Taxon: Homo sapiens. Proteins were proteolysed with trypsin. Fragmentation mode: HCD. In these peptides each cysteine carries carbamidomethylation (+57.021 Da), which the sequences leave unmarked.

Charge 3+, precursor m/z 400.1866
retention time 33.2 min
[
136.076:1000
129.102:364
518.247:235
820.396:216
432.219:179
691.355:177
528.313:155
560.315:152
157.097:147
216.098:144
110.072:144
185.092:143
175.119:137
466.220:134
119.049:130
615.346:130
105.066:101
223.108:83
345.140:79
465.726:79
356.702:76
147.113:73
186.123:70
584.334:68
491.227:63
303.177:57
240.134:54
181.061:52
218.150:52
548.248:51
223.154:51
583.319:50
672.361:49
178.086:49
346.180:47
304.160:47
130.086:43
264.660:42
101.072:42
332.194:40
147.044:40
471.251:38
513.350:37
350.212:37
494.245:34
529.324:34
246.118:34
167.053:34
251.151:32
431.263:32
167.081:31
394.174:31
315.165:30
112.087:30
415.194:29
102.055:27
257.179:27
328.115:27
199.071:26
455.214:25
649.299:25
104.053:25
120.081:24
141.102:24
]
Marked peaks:
175.119 y1 +R
304.160 y2 +E
432.219 y3 +Q
560.315 y4 +K
691.355 y5 +M
346.180 y5++
820.396 y6 +E
518.247 y8++ +SQ
415.194 y3-NH3
465.726 y7-H2O++
466.220 y7-NH3++
223.108 a2
216.098 int. SQ
345.140 int. SQE
101.072 imm Q
102.055 imm E
104.053 imm M
112.087 imm R-NH3
136.076 imm Y
Rank 1: YSQEMKQER
Conf.: confident
Modifications: none; Molecular formula: C49H79N15O18S; Calculated monoisotopic mass: 1197.5448 Da; Mass error: -5.7 ppm; Intensity explained: 50%; Bonds covered: 7 of 8; Source protein: Cdc42-interacting protein 4 (TRIP10, Q15642); Organism: Homo sapiens; Stretches of unproven order: S2-Q3